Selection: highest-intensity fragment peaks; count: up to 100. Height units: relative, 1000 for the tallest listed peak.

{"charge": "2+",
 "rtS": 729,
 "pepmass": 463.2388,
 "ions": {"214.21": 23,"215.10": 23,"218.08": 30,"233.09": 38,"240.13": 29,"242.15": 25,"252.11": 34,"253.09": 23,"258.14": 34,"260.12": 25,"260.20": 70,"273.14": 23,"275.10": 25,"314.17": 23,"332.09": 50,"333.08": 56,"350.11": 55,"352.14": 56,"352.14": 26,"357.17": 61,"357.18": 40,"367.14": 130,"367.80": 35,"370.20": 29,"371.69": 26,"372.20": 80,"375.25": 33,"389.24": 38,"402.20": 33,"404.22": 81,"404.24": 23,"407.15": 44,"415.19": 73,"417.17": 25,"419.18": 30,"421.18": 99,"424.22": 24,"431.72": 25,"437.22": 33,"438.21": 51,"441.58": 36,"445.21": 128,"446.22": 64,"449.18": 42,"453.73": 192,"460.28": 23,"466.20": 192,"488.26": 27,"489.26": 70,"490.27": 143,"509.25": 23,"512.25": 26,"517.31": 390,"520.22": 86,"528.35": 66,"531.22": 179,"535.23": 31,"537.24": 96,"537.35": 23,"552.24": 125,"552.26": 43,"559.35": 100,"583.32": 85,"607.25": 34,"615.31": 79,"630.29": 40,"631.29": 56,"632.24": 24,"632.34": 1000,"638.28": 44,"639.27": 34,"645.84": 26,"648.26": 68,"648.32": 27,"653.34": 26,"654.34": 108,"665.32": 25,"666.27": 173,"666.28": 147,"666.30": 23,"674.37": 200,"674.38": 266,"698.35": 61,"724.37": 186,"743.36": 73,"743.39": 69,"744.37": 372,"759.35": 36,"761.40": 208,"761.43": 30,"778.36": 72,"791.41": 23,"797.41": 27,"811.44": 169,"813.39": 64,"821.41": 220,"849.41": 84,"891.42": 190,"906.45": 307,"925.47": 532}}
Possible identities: {"NHDVAELK": "99%"}
Mods: none
Chemical formula: C39H64N12O14
Calculated monoisotopic mass: 924.4665 Da
Mass error: -3.7 ppm
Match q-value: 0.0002
Protein match: Acetyl ornithine aminotransferase (CCNA_03233, A0A0H3CBV1)
Position in protein: 7-14
Organism: Caulobacter vibrioides
Precursor neutral mass: 924.463 Da
Order not fixed by the main ion series: L7-K8
Peak labels: {"925.47": "precursor", "674.37": "y6", "466.20": "b4", "811.44": "y7", "666.28": "b6", "367.14": "b3", "559.35": "y5", "537.24": "b5", "520.22": "b5-NH3", "260.20": "y2", "648.26": "b6-H2O", "350.11": "b3-NH3", "438.21": "a4", "449.18": "b4-NH3", "389.24": "y3", "252.11": "b2", "260.12": "b5-H2O^2+", "460.28": "y4"}

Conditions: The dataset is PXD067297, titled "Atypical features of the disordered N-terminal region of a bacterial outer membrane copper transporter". Derived from Caulobacter vibrioides NA1000. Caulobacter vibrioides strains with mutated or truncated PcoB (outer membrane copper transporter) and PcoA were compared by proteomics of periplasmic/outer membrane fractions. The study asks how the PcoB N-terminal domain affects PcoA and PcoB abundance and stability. Experimental condition: strain: NA1000; medium: PYE. enzyme=trypsin. Instrument = timsTOF Pro.